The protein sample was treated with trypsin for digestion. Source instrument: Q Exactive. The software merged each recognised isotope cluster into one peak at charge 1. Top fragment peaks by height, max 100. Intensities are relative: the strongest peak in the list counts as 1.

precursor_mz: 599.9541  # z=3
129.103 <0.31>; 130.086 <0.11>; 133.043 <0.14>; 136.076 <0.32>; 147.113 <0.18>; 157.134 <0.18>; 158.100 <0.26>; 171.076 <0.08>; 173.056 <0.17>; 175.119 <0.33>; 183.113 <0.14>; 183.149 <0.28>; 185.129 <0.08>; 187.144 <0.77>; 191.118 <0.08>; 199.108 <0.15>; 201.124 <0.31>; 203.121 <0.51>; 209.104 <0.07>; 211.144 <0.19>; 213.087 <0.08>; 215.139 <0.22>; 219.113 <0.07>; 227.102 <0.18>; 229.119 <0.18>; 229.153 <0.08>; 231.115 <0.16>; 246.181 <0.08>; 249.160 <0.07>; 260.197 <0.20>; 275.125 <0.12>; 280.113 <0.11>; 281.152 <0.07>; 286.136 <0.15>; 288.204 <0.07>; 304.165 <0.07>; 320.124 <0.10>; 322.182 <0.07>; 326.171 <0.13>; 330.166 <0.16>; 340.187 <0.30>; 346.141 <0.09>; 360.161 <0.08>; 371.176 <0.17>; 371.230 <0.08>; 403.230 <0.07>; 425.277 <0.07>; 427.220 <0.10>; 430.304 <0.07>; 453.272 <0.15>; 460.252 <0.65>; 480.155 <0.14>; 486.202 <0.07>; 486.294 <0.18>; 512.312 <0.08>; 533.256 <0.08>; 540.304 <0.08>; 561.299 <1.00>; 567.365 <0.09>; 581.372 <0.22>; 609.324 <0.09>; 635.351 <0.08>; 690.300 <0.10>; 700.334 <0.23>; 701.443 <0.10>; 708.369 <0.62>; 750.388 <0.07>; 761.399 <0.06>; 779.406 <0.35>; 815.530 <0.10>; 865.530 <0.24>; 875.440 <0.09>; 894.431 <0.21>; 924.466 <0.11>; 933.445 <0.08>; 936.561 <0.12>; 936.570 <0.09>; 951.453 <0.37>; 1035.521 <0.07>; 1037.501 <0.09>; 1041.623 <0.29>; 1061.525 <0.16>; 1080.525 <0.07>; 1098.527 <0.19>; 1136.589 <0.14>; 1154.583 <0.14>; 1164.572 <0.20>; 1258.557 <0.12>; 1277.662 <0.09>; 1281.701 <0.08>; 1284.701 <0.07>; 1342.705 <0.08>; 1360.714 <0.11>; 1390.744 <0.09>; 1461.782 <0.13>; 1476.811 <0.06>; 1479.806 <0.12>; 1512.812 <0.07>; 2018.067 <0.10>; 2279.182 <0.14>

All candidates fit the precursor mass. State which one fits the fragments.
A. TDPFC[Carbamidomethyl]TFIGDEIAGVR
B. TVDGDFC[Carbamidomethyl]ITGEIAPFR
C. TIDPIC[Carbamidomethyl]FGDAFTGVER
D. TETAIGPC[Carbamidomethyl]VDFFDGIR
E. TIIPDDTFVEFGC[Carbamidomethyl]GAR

Result: C, TIDPIC[Carbamidomethyl]FGDAFTGVER. Matches among the b and y ions: 1 for A, 3 for B, 17 for C, 4 for D and 5 for E.

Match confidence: confident
Interpreted peaks: 133.043 (C(cam) immonium), 175.119 (y1), 187.144 (a2), 215.139 (b2), 281.152 (y5^2), 304.165 (y2), 320.124 (internal FGD), 326.171 (internal IDP), 330.166 (b3), 371.176 (internal PIC[Carbamidomethyl]), 403.230 (y3), 427.220 (b4), 460.252 (y4), 480.155 (internal C[Carbamidomethyl]FGD), 486.202 (internal DPIC[Carbamidomethyl]), 512.312 (a5), 540.304 (b5), 561.299 (y5), 700.334 (b6), 708.369 (y6), 761.399 (y7-H2O), 779.406 (y7), 894.431 (y8), 933.445 (y9-H2O), 951.453 (y9), 1098.527 (y10), 1258.557 (y11)